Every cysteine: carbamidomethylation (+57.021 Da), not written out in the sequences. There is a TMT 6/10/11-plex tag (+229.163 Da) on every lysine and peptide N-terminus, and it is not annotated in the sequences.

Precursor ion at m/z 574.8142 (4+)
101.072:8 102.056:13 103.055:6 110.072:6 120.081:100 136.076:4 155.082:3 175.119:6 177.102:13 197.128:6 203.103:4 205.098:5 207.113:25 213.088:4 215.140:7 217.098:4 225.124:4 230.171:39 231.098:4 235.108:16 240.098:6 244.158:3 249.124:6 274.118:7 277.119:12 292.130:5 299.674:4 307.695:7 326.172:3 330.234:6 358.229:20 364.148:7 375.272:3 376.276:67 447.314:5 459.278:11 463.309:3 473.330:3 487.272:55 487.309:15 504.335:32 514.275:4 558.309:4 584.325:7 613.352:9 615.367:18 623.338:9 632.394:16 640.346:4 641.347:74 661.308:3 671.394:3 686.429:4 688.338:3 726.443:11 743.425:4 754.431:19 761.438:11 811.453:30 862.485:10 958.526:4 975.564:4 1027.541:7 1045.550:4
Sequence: QEPGLGFSFELTEQQK
Posterior probability: 0.99
Modified residues: only the fixed ones | Chemical formula: C98[13C]8H164N22[15N]2O32 | Calculated monoisotopic mass: 2295.2153 Da | Precursor error: +5.4 ppm | Backbone bonds with an ion: 14 of 15 | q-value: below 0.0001 | Protein match: Medium-chain specific acyl-CoA dehydrogenase, mitochondrial (Acadm, P45952) | Location: 31-46 | Species: Mus musculus | Neutral mass: 2295.228 Da | Residues the ladder does not order: F9-E10
Ion assignments:
376.276	y1
504.335	y2
632.394	y3
761.438	y4
862.485	y5
975.564	y6
358.229	b1
487.272	b2
584.325	b3
641.347	b4
754.431	b5
811.453	b6
958.526	b7
1045.550	b8
487.309	y2-NH3
244.158	y2-NH3++
615.367	y3-NH3
743.425	y4-H2O
623.338	b4-H2O
1027.541	b8-H2O
330.234	a1
459.278	a2
613.352	a4
155.082	int PG
177.102	int GF-CO
197.128	int LT-H2O
203.103	int TE-CO
205.098	int GF
207.113	int FS-CO
213.088	int TE-H2O
215.140	int LT
217.098	int FS-H2O
231.098	int TE
235.108	int FS
249.124	int FE-CO
274.118	int GFS-H2O
277.119	int FE
292.130	int GFS
364.148	int SFE
101.072	immonium Q
102.056	immonium E
120.081	immonium F
230.171	cleaved tag

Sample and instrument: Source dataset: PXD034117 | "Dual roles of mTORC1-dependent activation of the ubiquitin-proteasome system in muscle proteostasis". Material from Mus musculus was analysed. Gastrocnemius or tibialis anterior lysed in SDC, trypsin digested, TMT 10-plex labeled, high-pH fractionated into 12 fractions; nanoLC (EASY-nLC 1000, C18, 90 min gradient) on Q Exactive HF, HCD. The sample: material: skeletal muscle. Proteins were subjected to digestion with trypsin. Note that the instrument was Q Exactive HF.